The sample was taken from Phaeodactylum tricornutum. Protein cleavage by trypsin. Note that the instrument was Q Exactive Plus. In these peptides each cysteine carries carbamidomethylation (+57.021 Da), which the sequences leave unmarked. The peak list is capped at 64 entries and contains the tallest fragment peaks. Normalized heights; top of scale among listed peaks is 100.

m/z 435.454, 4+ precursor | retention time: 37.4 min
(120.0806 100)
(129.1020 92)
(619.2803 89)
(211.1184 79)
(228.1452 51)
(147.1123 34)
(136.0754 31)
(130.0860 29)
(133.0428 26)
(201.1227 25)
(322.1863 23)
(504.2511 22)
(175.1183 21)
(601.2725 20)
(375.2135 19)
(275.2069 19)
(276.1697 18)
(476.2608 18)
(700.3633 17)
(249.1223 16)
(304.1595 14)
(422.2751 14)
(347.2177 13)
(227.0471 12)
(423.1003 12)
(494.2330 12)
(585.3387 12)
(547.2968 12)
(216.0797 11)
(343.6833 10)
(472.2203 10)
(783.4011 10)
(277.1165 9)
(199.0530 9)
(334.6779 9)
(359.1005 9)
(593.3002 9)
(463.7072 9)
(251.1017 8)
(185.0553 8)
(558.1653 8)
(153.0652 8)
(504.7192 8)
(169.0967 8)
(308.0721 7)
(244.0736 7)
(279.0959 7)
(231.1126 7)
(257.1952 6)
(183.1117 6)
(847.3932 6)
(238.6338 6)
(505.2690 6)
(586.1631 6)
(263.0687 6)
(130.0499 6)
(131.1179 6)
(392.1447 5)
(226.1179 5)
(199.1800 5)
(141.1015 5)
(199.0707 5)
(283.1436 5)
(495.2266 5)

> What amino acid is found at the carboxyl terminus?
K, that is, lysine.

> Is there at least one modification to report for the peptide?
Yes, oxidation on M8.

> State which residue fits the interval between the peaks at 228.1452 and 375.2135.
The separation is 147.0683, consistent with phenylalanine (F) at residue mass 147.0684.

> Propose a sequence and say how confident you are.
ARFEDLCM[Oxidation]DYFKK [0.99]

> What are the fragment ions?
147.1123: y1; 275.2069: y2; 422.2751: y3; 585.3387: y4; 700.3633: y5; 847.3932: y6; 228.1452: b2; 375.2135: b3; 504.2511: b4; 619.2803: b5; 129.1020: y1-H2O; 130.0860: y1-NH3; 257.1952: y2-H2O; 783.4011: y6-CH4SO; 211.1184: b2-NH3; 601.2725: b5-H2O; 347.2177: a3; 476.2608: a4; 249.1223: internal FE-CO; 251.1017: internal DY-CO; 263.0687: internal M[Oxidation]D; 276.1697: internal FK; 277.1165: internal FE; 279.0959: internal DY; 308.0721: internal CM[Oxidation]; 392.1447: internal FED; 423.1003: internal CM[Oxidation]D; 586.1631: internal CM[Oxidation]DY; 120.0806: imm F; 133.0428: imm C(cam); 136.0754: imm Y

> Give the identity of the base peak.
You are looking at imm F at m/z 120.0806, which corresponds to the immonium ion of phenylalanine.

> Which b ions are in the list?
b2, b3, b4 and b5.